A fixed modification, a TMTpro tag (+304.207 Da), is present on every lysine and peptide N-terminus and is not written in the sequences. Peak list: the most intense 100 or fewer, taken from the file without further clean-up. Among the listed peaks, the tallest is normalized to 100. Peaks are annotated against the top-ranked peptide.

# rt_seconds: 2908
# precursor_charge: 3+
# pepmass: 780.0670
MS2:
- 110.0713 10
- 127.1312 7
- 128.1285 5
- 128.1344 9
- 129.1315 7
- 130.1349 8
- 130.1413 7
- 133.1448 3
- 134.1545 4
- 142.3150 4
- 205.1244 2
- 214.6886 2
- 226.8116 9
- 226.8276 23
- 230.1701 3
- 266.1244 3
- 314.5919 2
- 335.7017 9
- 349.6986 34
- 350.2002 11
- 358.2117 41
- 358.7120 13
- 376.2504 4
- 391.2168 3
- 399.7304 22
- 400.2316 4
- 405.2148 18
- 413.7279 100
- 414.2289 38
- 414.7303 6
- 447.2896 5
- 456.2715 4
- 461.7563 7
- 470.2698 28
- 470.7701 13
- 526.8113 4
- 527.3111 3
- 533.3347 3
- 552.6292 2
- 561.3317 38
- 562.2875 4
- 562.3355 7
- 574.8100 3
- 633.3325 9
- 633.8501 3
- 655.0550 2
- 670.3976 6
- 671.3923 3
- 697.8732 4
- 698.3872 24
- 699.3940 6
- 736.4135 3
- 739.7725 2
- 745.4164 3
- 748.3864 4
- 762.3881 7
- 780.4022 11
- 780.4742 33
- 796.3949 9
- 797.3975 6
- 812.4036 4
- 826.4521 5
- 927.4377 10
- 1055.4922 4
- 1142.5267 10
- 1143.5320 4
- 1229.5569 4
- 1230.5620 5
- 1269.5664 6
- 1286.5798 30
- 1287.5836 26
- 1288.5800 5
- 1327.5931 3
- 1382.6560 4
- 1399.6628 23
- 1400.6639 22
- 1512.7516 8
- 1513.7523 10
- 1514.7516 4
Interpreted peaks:
ion	m/z
y6	633.3325
y7 +Y	796.3949
y8 +M	927.4377
y9 +Q	1055.4922
y10 +S	1142.5267
y11 +S	1229.5569
y12 +G	1286.5798
y13 +I	1399.6628
y14 +I	1512.7516
b1 +A	376.2504
b2 +A	447.2896
b3 +N	561.3317
b4 +H	698.3872
b4++	349.6986
b5 +Q	826.4521
b5++	413.7279
b6++ +I	470.2698
b7++ +I	526.8113
b5-NH3++	405.2148
b6-NH3++	461.7563
b11-NH3++	697.8732
a3	533.3347
a4	670.3976
HQ internal	266.1244
imm H	110.0713
tag reporter	127.1312
tag reporter	128.1285
tag reporter	128.1344
tag reporter	129.1315
tag reporter	130.1349
tag reporter	130.1413
tag reporter	133.1448
tag reporter	134.1545
b4++ iso1	350.2002
b5++ iso1	414.2289
b5++ iso2	414.7303
b6++ iso1	470.7701
b7++ iso1	527.3111
b3 iso1	562.3355
b4 iso1	699.3940
y7 iso1	797.3975
y10 iso1	1143.5320
y11 iso1	1230.5620
y12 iso1	1287.5836
y12 iso2	1288.5800
y13 iso1	1400.6639
y14 iso1	1513.7523
y14 iso2	1514.7516
Interpretation: AANHQIIGSSQMYATAQSR
Match confidence: confident
Alternatives: -
Mods: only the fixed ones
Formula: C92[13C]7H161N29[15N]2O32S
Precursor error: -1.2 ppm
Order not shown by the fragments: A14-R19

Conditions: Protease for the digest: trypsin. The mass spectrometer used for acquisition was Orbitrap Fusion Lumos.